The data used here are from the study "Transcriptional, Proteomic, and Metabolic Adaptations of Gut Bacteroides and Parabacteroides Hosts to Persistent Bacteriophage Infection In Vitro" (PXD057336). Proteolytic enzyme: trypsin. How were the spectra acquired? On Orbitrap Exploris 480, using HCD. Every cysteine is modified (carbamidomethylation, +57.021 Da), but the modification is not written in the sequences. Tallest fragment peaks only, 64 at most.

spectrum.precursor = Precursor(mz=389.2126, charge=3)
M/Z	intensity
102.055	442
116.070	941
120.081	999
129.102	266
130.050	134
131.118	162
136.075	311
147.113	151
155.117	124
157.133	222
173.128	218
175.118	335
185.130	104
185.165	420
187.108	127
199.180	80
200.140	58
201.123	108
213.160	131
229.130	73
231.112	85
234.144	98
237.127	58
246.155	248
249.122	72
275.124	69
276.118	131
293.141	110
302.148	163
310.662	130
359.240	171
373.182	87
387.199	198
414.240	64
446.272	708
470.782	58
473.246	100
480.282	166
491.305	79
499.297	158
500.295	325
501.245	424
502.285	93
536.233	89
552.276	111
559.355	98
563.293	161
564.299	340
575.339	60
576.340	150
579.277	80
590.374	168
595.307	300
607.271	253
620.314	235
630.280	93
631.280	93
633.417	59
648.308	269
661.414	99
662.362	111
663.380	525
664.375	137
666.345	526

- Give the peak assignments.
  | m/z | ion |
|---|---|
| 175.118 | y1 +R |
| 246.155 | y2 +A |
| 359.240 | y3 +I |
| 446.272 | y4 +S |
| 559.355 | y5 +L |
| 536.233 | b4 |
| 607.271 | b5 +A |
| 229.130 | y2-17 |
| 579.277 | a5 |
| 102.055 | E immonium |
| 136.075 | Y immonium |

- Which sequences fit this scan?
  - KYDEALSIAR [very strong]